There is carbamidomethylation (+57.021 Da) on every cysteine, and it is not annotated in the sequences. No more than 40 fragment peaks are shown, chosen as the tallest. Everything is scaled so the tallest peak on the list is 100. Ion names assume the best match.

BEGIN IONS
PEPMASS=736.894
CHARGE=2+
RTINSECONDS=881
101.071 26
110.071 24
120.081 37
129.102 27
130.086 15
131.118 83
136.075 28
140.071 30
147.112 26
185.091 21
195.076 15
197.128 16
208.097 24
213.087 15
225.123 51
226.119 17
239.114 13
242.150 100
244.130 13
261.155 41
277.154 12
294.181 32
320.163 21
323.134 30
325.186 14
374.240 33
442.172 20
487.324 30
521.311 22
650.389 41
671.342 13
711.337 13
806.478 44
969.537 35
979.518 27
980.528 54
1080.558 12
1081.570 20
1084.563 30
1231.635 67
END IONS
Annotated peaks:
- 147.11: y1 +K
- 261.16: y2 +N
- 374.24: y3 +L
- 487.32: y4 +L
- 650.39: y5 +Y
- 806.48: y7 +GV
- 969.54: y8 +Y
- 1084.56: y9 +D
- 1231.64: y10 +F
- 242.15: b2 +LQ
- 129.10: y1-18
- 130.09: y1-17
- 244.13: y2-17
- 671.34: y11-18(2+)
- 225.12: b2-17
- 277.15: internal YL
- 320.16: internal YGV
- 101.07: imm Q
- 120.08: imm F
- 136.08: imm Y
Candidate sequences:
  LQFDYGVYLLNK	0.99
Mods: none | Theoretical neutral mass: 1471.7711 Da | Cleavages seen: 9 of 11 | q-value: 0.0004 | Order not shown by the fragments: L1-Q2, G6-V7

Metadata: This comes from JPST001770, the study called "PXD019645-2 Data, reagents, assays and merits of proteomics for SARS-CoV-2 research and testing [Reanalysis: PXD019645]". The digesting enzyme was trypsin. Which instrument? Orbitrap Fusion Lumos.